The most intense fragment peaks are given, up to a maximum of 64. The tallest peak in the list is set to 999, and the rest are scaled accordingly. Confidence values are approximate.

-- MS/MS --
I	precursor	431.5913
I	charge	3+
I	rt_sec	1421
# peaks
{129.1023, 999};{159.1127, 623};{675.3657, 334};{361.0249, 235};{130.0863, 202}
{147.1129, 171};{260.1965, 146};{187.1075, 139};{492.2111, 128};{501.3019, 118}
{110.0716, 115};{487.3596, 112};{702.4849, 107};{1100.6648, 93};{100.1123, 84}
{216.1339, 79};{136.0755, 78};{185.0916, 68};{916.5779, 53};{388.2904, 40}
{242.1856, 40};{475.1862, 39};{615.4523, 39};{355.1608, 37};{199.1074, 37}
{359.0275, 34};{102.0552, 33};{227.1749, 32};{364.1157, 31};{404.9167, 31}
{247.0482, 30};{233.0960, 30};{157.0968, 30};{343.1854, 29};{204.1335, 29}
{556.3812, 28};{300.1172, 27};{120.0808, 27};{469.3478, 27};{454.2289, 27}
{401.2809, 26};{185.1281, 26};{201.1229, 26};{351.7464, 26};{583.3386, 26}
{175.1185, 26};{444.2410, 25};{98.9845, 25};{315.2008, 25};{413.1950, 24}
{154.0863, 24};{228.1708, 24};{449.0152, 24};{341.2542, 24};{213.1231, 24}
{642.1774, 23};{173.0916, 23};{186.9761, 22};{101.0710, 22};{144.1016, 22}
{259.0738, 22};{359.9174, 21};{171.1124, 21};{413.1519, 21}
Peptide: KTM(ox)DVSKVKLK
Confidence: confident
Close rivals: nothing close
PTMs: oxidation on M3
Formula: C56H105N15O17S
Matched intensity: 46%
Bonds covered: 8 of 10
From protein: RE1-silencing transcription factor (REST, Q13127)
Residues: 418-428
Taxon: Homo sapiens
Measured neutral mass: 1291.752 Da
Marked peaks:
129.10  y1-H2O
130.09  y1-NH3
147.11  y1
213.12  b2-NH3
242.19  y2-H2O
260.20  y2
315.20  internal-VSK
341.25  internal-VKL
351.75  y6++
364.12  internal-TM(ox)D
388.29  y3
401.28  y7++
469.35  y4-H2O
475.19  b4-NH3
487.36  y4
492.21  b4
615.45  y5
702.48  y6
916.58  y8
1100.66  y10-CH4SO

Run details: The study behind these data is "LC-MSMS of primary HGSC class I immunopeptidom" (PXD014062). Origin (species): Homo sapiens. Experimental condition: material: ovarian tumor tissue; clinical group: high-grade serous ovarian carcinoma; extract: MHC class I immunoprecipitated peptides (W6/32). Note that the peptides were measured with no protease digestion. Instrument for these spectra: Q Exactive HF.